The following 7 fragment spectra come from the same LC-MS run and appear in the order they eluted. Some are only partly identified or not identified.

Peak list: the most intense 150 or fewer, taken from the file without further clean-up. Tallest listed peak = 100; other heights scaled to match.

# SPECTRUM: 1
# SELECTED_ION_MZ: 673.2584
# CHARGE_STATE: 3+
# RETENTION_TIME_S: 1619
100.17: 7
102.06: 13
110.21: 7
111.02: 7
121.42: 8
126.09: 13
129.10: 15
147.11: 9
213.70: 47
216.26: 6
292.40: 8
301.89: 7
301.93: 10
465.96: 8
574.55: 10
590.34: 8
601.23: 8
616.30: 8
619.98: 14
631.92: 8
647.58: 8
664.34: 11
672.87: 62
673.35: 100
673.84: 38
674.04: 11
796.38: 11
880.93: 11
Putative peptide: unassigned
Neutral mass: 2016.753 Da

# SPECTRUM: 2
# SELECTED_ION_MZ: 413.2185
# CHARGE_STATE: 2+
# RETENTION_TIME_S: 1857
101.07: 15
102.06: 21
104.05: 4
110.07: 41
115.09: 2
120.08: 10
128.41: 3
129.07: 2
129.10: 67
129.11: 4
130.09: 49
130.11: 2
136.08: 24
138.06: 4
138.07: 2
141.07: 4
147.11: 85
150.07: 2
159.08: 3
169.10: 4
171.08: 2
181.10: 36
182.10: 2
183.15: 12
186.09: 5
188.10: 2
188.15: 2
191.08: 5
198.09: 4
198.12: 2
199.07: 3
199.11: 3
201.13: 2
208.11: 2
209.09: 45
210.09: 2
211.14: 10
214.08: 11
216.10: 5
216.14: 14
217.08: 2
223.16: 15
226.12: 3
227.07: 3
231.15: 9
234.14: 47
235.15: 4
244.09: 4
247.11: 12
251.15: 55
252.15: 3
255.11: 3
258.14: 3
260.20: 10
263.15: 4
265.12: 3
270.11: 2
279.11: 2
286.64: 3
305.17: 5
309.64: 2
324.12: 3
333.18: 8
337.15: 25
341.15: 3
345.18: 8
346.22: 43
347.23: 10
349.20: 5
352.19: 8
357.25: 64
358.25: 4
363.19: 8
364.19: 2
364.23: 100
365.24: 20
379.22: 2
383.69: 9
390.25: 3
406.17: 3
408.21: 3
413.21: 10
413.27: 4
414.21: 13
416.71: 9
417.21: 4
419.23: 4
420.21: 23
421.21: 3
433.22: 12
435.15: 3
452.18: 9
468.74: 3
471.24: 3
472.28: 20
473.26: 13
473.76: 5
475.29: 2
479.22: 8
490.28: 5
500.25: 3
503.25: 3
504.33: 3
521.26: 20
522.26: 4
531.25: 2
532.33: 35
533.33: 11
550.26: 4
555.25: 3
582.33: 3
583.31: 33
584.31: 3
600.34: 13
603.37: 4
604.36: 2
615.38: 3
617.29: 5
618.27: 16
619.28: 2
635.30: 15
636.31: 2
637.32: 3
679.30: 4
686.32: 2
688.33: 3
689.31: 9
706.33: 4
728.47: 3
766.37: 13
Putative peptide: not identified
Neutral mass: 824.422 Da
Part of the spectrum fits: HLIPAANTGESK/3 at m/z 413.22, with y1 (147.11); y2 (234.14); b2 (251.15); y3 (363.19); b3 (364.23); y4 (420.21); y5 (521.26); b5 (532.33); y6 (635.30)

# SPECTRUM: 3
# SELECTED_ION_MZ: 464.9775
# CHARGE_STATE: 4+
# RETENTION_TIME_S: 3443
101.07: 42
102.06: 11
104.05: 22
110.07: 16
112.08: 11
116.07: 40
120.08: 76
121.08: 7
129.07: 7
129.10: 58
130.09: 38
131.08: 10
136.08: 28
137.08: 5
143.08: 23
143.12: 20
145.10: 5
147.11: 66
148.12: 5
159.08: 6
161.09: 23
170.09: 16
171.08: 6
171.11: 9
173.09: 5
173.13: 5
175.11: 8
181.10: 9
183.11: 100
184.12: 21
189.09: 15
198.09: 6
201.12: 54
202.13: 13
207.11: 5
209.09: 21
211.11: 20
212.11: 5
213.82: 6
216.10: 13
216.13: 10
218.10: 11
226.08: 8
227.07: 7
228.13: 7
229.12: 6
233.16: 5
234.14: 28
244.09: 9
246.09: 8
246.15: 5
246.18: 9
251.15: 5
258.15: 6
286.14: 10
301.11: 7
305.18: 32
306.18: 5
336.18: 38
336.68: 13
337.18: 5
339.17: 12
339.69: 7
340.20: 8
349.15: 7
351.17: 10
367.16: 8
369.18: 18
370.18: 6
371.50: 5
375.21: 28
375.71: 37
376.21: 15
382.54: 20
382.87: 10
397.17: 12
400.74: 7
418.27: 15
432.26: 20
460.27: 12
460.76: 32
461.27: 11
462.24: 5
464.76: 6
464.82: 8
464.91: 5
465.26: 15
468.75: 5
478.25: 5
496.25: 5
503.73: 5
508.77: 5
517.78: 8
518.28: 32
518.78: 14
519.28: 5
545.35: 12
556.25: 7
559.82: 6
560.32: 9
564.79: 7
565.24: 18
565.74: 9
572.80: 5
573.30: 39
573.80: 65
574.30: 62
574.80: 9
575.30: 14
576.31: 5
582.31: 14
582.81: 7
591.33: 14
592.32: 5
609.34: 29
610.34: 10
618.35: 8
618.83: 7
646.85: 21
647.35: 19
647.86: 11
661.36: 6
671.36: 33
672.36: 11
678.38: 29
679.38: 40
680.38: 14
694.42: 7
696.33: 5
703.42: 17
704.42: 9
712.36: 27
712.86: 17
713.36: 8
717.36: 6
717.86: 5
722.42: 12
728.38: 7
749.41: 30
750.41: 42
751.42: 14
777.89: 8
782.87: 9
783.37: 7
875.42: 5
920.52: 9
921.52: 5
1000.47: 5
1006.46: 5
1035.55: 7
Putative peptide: STNMMGHRVDYFIASK, fairly confident, 95%
Elemental formula: C80H125N23O24S2; Monoisotopic mass: 1855.8709 Da; Precursor mass error: +5.4 ppm; Intensity explained: 26%; Neutral mass: 1855.881 Da
Peak assignments: M immonium (104.05); H immonium (110.07); F immonium (120.08); F immonium 13C (121.08); y1-H2O (129.10); y1-NH3 (130.09); Y immonium (136.08); Y immonium 13C (137.08); y1 (147.11); y1 13C (148.12); a2 (161.09); b2-H2O (171.08); b2 (189.09); y4-NH3(2+) (201.12); y2-H2O (216.13); y2 (234.14); y3 (305.18); y3 13C (306.18); y4 (418.27); b10-H2O(2+) (556.25); b10(2+) (565.24); b10(2+) 13C (565.74); y12(2+) (712.36); y12(2+) 13C (712.86); y13(2+) (777.89)

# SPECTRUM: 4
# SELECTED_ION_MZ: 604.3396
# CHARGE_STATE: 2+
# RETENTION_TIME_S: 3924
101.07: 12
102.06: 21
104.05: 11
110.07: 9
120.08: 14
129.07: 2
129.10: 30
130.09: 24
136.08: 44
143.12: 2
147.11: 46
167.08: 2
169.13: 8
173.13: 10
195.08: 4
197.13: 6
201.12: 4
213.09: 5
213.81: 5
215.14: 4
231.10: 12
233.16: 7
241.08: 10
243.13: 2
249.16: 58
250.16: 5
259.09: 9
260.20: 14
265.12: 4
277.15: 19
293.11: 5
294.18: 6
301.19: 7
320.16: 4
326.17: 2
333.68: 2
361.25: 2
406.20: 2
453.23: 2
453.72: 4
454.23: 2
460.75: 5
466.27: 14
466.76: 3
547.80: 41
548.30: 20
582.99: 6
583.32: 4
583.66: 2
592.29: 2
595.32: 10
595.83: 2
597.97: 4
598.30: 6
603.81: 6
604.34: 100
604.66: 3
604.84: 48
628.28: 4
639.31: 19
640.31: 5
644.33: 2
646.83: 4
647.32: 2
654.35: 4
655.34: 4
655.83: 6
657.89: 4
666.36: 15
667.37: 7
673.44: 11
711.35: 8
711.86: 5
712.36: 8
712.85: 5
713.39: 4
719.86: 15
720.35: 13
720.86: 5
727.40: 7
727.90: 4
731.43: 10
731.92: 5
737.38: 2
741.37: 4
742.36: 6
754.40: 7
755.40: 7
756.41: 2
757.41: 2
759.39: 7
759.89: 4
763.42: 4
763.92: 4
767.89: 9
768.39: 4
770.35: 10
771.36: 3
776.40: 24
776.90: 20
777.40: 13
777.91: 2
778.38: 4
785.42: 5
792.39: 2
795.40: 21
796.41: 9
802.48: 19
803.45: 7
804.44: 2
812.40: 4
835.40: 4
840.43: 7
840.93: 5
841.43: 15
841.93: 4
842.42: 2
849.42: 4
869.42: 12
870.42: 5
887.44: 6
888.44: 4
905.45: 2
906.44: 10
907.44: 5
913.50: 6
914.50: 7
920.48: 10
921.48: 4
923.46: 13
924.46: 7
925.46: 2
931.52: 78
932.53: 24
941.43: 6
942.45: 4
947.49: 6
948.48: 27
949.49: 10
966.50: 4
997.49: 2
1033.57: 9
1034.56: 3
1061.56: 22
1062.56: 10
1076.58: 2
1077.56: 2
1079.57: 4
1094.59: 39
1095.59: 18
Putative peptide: IYEEEKIRK, tentative, 45% / YIEEEKIRK, doubtful, 10% / another sequence or form, tentative, 45%
Neutral mass: 1206.665 Da
Peak assignments (best match): E immonium (102.06); y1-H2O (129.10); y1-NH3 (130.09); Y immonium (136.08); y1 (147.11); a2 (249.16); a2 13C (250.16); int. YE-CO (265.12); b2 (277.15); int. YE (293.11); b3 (406.20); b7(2+) (453.23); y7(2+) (466.27); y8(2+) (547.80); y8(2+) 13C (548.30); prec-NH3(2+) (595.83); prec(2+) (604.34); prec(2+) 13C (604.84); y5 (673.44); y6 (802.48); y7-H2O (913.50); y7-NH3 (914.50); y7 (931.52); y7 13C (932.53); a8 (1033.57); b8 (1061.56); b8 13C (1062.56); y8-H2O (1076.58); y8-NH3 (1077.56); y8 (1094.59); y8 13C (1095.59)
Probable second peptide in the scan: EEIERMVQEAERYK/3 at m/z 603.97, with b2 (259.09); y4 (595.32); y5 (666.36); y6 (795.40); b7 (887.44); y7 (923.46)

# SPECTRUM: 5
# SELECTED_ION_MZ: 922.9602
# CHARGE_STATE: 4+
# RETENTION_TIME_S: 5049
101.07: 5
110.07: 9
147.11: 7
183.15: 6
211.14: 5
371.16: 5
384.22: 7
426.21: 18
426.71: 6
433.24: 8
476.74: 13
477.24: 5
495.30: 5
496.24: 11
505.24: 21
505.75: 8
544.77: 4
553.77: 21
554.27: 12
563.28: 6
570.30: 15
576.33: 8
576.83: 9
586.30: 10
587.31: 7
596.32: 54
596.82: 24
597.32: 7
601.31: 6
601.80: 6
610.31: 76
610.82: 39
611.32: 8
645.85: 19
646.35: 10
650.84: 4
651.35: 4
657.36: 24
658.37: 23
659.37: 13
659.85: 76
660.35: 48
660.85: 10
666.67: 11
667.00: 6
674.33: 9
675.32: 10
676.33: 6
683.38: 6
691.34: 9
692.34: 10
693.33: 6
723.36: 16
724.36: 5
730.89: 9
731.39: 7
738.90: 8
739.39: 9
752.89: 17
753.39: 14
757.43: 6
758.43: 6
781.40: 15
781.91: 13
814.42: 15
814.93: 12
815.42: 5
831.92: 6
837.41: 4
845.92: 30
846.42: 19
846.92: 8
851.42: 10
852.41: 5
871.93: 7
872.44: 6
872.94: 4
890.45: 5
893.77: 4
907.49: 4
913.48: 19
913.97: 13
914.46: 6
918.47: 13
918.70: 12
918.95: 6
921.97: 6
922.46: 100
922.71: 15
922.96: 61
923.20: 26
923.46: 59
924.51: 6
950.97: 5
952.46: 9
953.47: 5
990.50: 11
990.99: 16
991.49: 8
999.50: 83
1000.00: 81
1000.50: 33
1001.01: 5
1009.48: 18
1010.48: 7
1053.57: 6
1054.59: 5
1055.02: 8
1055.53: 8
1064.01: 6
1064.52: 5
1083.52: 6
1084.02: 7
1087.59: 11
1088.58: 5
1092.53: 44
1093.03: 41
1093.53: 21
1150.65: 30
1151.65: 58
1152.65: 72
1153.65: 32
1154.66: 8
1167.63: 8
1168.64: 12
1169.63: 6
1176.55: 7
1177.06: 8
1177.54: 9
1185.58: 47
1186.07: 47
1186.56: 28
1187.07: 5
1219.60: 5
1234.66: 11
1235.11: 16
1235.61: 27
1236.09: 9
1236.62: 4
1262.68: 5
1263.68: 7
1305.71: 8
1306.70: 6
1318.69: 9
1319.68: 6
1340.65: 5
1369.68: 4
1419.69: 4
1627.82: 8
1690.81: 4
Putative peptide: unknown
Neutral mass: 3687.812 Da

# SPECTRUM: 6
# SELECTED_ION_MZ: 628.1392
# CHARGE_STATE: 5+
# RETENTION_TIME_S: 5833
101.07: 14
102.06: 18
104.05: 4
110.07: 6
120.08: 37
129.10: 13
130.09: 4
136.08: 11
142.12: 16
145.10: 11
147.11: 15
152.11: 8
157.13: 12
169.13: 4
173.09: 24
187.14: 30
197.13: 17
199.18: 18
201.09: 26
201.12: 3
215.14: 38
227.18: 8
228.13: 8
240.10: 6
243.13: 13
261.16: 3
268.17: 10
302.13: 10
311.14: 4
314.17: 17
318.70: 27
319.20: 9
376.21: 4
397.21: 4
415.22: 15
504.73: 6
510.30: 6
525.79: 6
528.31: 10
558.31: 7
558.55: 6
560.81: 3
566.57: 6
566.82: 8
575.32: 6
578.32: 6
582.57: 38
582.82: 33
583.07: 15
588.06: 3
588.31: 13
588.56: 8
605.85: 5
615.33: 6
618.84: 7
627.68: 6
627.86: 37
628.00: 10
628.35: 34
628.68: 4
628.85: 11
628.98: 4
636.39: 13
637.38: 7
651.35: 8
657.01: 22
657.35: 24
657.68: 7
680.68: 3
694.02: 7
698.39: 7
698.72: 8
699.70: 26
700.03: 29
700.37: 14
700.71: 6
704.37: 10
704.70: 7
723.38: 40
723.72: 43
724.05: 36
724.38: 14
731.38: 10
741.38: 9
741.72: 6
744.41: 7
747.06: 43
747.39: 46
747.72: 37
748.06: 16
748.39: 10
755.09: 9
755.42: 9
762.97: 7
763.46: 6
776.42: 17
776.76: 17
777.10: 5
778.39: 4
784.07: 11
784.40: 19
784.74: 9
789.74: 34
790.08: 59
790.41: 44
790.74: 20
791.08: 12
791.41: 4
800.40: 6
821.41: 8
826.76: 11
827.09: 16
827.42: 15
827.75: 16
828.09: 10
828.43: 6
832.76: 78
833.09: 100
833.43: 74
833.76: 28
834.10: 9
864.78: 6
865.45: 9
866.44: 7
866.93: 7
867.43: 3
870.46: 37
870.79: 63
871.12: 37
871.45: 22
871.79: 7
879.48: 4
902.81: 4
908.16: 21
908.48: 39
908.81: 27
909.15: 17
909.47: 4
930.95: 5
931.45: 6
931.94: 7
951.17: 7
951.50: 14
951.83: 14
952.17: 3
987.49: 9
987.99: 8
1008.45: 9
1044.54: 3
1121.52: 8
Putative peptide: no peptide assigned
Neutral mass: 3135.660 Da

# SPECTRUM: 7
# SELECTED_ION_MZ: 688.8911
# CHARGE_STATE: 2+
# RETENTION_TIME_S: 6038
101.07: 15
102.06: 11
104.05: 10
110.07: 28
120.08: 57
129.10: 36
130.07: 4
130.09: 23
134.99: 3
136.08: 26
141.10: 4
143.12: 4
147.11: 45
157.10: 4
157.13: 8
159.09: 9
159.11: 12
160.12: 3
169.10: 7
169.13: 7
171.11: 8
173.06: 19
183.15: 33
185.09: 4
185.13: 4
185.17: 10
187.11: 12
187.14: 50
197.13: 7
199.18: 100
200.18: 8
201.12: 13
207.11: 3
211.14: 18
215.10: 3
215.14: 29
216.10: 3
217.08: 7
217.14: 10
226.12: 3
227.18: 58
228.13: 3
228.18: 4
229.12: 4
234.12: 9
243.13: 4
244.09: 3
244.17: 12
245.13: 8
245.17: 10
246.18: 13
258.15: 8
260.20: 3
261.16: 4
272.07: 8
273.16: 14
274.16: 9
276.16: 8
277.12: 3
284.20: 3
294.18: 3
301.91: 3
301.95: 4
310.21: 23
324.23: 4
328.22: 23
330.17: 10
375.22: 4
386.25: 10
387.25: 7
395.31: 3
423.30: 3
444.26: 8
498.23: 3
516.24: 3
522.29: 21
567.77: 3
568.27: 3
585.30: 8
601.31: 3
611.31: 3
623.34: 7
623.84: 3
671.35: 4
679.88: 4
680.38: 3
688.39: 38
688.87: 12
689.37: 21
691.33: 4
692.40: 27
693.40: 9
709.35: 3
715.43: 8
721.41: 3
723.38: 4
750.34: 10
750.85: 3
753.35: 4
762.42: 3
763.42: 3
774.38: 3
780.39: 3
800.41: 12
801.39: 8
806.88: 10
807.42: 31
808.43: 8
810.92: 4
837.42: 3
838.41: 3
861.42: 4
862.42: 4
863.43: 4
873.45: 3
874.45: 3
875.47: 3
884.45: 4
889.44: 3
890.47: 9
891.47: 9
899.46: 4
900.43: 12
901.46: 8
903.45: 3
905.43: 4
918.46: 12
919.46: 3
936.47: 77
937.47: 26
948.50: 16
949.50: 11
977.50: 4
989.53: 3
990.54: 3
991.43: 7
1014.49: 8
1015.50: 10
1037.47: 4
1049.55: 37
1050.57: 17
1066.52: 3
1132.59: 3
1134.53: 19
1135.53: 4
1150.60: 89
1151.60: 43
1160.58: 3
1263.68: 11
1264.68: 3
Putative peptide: no peptide assigned
Neutral mass: 1375.768 Da

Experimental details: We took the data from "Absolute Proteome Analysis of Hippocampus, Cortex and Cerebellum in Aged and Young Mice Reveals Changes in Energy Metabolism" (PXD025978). Organism(s): Mus musculus. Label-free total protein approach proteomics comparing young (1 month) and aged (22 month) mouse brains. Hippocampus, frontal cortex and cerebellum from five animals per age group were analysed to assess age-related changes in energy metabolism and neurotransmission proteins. Recorded for this sample: strain: C57BL/10J; extract: SDS lysate, MED FASP LysC and trypsin digest. The protease used was trypsin. Note that the data were acquired on Q Exactive HF with HCD fragmentation.